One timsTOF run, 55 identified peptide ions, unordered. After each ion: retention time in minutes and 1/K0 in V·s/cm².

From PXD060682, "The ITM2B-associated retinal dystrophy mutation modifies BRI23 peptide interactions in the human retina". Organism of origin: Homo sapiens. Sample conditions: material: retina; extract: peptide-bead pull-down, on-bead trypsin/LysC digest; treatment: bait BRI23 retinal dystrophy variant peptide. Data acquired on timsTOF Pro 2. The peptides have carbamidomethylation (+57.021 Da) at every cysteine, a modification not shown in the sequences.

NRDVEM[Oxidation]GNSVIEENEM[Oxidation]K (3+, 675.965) RT 19.1 min; 1/K0 = 0.942
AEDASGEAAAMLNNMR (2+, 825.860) RT 30.8 min; 1/K0 = 1.060
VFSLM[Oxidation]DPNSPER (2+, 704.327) RT 29.0 min; 1/K0 = 0.986
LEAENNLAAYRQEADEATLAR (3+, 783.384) RT 27.8 min; 1/K0 = 0.939
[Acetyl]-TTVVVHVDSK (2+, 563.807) RT 17.9 min; 1/K0 = 0.910
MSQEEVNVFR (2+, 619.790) RT 21.7 min; 1/K0 = 0.904
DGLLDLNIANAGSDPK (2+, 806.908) RT 35.4 min; 1/K0 = 1.113
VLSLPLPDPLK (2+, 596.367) RT 40.0 min; 1/K0 = 0.905
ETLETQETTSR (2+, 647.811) RT 8.5 min; 1/K0 = 0.911
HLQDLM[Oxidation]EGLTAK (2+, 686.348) RT 29.7 min; 1/K0 = 0.999
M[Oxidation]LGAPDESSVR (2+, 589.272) RT 15.3 min; 1/K0 = 0.887
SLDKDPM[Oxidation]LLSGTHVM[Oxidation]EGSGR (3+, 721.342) RT 25.7 min; 1/K0 = 0.957
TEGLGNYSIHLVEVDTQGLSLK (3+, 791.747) RT 37.9 min; 1/K0 = 1.048
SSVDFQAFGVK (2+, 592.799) RT 30.5 min; 1/K0 = 0.901
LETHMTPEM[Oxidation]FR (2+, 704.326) RT 23.6 min; 1/K0 = 0.986
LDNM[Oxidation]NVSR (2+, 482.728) RT 9.9 min; 1/K0 = 0.807
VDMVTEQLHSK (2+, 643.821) RT 14.9 min; 1/K0 = 0.972
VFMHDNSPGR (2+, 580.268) RT 8.9 min; 1/K0 = 0.885
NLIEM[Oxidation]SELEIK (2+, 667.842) RT 35.6 min; 1/K0 = 0.991
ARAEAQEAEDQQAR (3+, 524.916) RT 5.5 min; 1/K0 = 0.789
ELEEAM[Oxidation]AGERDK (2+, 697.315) RT 10.8 min; 1/K0 = 0.991
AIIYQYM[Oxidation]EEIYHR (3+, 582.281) RT 37.3 min; 1/K0 = 0.834
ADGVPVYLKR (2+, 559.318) RT 17.4 min; 1/K0 = 0.935
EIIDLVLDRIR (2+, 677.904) RT 40.7 min; 1/K0 = 1.016
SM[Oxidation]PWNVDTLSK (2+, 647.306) RT 24.9 min; 1/K0 = 0.941
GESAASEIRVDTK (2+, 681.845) RT 11.8 min; 1/K0 = 0.995
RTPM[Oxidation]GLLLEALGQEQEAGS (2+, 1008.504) RT 38.8 min; 1/K0 = 1.171
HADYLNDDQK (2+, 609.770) RT 8.1 min; 1/K0 = 0.913
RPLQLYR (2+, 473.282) RT 13.3 min; 1/K0 = 0.834
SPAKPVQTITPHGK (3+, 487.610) RT 8.0 min; 1/K0 = 0.804
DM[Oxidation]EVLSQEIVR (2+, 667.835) RT 31.3 min; 1/K0 = 0.966
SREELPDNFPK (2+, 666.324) RT 18.1 min; 1/K0 = 0.972
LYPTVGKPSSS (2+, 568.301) RT 13.9 min; 1/K0 = 0.885
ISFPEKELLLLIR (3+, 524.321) RT 42.3 min; 1/K0 = 0.820
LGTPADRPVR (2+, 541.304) RT 8.3 min; 1/K0 = 0.843
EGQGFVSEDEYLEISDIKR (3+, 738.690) RT 32.6 min; 1/K0 = 0.978
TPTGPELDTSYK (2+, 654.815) RT 16.5 min; 1/K0 = 0.952
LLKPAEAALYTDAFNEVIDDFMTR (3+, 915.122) RT 42.4 min; 1/K0 = 1.056
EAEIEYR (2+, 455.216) RT 11.2 min; 1/K0 = 0.818
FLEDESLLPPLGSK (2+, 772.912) RT 36.5 min; 1/K0 = 1.063
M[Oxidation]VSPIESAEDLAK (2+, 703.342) RT 31.4 min; 1/K0 = 1.018
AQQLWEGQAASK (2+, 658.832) RT 16.2 min; 1/K0 = 0.960
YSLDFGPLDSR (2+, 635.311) RT 34.0 min; 1/K0 = 0.955
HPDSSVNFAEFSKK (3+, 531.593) RT 18.5 min; 1/K0 = 0.811
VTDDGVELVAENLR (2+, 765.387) RT 33.1 min; 1/K0 = 1.030
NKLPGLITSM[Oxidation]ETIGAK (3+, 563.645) RT 34.0 min; 1/K0 = 0.892
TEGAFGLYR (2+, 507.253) RT 22.8 min; 1/K0 = 0.844
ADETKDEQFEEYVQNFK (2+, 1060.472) RT 32.2 min; 1/K0 = 1.202
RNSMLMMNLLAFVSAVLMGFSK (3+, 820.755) RT 42.7 min; 1/K0 = 1.082
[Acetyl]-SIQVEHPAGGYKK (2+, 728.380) RT 12.5 min; 1/K0 = 1.029
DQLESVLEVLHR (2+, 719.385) RT 39.5 min; 1/K0 = 1.043
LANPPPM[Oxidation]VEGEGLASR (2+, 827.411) RT 25.1 min; 1/K0 = 1.136
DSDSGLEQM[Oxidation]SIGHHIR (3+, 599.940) RT 19.5 min; 1/K0 = 0.859
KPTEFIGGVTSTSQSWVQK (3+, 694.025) RT 27.1 min; 1/K0 = 0.892
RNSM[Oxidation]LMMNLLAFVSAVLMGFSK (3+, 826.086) RT 42.7 min; 1/K0 = 1.083